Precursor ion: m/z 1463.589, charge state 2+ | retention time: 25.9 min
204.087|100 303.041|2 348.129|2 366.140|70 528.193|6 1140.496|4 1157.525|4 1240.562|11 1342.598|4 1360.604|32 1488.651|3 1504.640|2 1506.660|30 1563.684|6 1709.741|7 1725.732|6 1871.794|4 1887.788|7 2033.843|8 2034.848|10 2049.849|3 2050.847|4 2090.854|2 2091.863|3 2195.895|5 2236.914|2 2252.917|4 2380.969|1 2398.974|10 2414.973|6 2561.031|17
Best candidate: unknown

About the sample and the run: Organism: Homo sapiens. The digesting enzyme was trypsin. For these measurements the instrument was Q Exactive HF and fragmentation was done by CID.